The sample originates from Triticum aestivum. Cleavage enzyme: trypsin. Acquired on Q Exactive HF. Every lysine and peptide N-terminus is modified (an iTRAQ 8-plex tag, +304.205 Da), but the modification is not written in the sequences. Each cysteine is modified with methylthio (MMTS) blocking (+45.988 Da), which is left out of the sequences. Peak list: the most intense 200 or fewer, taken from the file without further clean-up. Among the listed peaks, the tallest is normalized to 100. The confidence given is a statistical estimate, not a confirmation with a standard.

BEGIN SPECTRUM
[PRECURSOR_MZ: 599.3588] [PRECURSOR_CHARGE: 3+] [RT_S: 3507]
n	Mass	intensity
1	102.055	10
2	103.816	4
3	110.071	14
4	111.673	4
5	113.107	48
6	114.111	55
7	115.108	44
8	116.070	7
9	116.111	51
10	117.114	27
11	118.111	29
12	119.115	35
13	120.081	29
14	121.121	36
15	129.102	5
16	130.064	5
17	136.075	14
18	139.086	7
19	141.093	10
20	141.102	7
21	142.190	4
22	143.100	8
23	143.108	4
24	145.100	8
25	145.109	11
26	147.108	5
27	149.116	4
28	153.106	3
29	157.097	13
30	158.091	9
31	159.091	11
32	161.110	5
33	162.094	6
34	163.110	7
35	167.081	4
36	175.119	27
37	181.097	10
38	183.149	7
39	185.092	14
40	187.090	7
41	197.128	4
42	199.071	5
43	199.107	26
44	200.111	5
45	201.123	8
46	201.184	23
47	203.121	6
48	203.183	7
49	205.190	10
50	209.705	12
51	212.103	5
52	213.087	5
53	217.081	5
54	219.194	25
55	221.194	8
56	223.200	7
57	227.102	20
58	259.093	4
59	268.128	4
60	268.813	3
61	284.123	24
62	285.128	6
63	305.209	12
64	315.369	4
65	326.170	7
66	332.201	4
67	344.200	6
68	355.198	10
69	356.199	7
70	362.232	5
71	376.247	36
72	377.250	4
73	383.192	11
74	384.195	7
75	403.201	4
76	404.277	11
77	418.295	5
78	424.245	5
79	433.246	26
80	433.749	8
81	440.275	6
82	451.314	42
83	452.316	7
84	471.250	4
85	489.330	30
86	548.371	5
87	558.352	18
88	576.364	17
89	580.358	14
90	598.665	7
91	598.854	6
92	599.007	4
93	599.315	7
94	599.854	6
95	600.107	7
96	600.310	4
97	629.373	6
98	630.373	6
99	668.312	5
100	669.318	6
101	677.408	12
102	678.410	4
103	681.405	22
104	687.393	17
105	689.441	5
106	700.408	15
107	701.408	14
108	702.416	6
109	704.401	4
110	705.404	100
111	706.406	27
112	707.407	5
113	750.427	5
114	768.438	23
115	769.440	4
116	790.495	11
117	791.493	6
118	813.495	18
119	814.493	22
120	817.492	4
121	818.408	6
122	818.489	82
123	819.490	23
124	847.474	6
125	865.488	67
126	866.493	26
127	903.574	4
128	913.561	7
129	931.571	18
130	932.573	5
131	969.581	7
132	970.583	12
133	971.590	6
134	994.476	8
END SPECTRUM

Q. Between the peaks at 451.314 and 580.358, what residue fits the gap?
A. The observed gap, 129.044, agrees with the residue mass of glutamate (E), 129.043.

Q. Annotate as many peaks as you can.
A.
y1 +K: 451.314
y2 +E: 580.358
y3 +T: 681.405
y4 +S: 768.438
y5 +P: 865.488
y5^2: 433.246
b1 +A: 376.247
b2 +L: 489.330
b3 +S: 576.364
b4 +E: 705.404
b5 +L: 818.489
b6 +I: 931.571
y3-H2O^2: 332.201
y4-H2O: 750.427
y5-H2O: 847.474
y5-H2O^2: 424.245
b3-H2O: 558.352
b4-H2O: 687.393
b6-H2O: 913.561
a3: 548.371
a4: 677.408
a5: 790.495
a6: 903.574
internal PS-CO: 157.097
internal PS-H2O: 167.081
internal PS: 185.092
internal SE-H2O: 199.071
internal LS: 201.123
internal SE: 217.081
E immonium: 102.055
cleaved tag: 305.209
reporter ion: 113.107
reporter ion: 114.111
reporter ion: 115.108
reporter ion: 116.111
reporter ion: 117.114
reporter ion: 118.111
reporter ion: 119.115
reporter ion: 121.121
b1 M+1: 377.250
y5^2 M+1: 433.749
y1 M+1: 452.316
a4 M+1: 678.410
b4 M+1: 706.406
b4 M+2: 707.407
y4 M+1: 769.440
a5 M+1: 791.493
b5 M+1: 819.490
y5 M+1: 866.493
b6 M+1: 932.573

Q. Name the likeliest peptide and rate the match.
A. ALSELIPSTEK
Confidence: confident

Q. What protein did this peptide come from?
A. WPP domain-containing protein (A0A3B6EM97), residues 262 to 272 (shared; other genes: 6).

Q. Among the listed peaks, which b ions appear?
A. b1, b2, b3, b4, b5 and b6.